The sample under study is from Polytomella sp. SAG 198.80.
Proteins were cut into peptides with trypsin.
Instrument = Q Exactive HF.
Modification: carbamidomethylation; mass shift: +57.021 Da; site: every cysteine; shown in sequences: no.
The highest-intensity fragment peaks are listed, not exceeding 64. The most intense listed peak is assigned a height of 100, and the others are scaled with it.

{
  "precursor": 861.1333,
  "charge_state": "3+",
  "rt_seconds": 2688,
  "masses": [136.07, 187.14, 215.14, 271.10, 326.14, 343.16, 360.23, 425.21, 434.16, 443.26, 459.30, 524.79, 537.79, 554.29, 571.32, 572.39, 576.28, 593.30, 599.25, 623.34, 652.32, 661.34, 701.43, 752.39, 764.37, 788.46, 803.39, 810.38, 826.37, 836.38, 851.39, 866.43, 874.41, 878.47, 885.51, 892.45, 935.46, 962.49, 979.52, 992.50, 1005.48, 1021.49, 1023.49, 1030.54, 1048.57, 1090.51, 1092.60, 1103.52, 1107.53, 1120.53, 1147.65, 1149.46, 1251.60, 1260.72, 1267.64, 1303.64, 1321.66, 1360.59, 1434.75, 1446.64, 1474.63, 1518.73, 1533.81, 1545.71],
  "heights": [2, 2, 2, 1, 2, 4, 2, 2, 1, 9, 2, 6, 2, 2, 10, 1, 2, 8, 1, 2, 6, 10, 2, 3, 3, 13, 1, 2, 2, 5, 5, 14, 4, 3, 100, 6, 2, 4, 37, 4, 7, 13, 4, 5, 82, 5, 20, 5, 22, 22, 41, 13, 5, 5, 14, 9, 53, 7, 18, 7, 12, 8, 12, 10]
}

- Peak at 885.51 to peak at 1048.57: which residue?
  Here the gap is 163.06, a match for tyrosine (Y) with its residue mass of 163.06.

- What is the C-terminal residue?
  Arginine, i.e. R.

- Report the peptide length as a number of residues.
  Residues: 23.

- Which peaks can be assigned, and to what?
  136.07 Y immonium | 187.14 a2 | 215.14 b2 | 343.16 int(LND) | 360.23 y3 | 425.21 b8-NH3(2+) | 443.26 y8(2+) | 459.30 y4 | 524.79 y9(2+) | 572.39 y5 | 623.34 b6 | 652.32 b12-H2O(2+) | 661.34 b12(2+) | 701.43 y6 | 752.39 b7 | 788.46 y7 | 866.43 b8 | 885.51 y8 | 962.49 b9-NH3 | 979.52 b9 | 1048.57 y9 | 1092.60 b10 | 1147.65 y10 | 1260.72 y11 | 1303.64 b12-H2O | 1321.66 b12 | 1434.75 b13 | 1533.81 b14

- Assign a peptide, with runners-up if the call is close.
  TLTAVHENILNDLVYPSEIVGKR
Confidence in the match: confident, 99%

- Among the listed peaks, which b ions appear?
  b2, b6, b7, b8, b9, b10, b12, b13 and b14.